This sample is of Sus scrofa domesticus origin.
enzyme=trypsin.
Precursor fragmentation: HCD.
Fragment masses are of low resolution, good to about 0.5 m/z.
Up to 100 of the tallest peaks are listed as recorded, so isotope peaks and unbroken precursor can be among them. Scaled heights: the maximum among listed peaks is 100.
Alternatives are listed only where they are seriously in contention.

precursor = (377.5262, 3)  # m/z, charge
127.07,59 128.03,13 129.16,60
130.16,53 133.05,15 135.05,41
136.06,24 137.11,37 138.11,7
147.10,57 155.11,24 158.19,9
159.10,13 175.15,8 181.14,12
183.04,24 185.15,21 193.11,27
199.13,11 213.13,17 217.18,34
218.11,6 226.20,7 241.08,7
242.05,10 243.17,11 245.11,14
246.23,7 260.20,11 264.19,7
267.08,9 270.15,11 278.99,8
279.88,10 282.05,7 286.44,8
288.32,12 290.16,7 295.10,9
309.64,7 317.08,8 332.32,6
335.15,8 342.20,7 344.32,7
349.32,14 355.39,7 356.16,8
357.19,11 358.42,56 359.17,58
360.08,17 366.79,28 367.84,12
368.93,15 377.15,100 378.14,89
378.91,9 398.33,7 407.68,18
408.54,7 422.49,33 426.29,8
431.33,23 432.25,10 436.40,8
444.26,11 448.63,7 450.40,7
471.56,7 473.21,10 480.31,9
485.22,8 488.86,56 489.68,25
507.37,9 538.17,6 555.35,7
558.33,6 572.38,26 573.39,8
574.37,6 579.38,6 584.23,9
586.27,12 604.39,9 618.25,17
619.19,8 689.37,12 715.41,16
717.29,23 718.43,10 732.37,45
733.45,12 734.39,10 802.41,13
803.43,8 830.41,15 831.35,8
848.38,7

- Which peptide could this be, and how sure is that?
  GPDEC[Carbamidomethyl]GRVIK [high, 99%]

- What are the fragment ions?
  127.07 a2, 137.11 b2-H2O, 147.10 y1, 155.11 b2, 243.17 y2-NH3, 260.20 y2, 270.15 b3, 342.20 y3-NH3, 359.17 y3, 360.08 y3 isotope, 366.79 y6 2+, 431.33 y7 2+, 436.40 b8 2+, 488.86 y8 2+, 572.38 y5, 573.39 y5 isotope, 732.37 y6, 733.45 y6 isotope

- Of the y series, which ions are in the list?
  y1, y2, y3, y5, y6, y7 and y8.

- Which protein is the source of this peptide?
  Major seminal plasma glycoprotein PSP-II (P35496), residues 26 to 35 (shared; other genes: 4).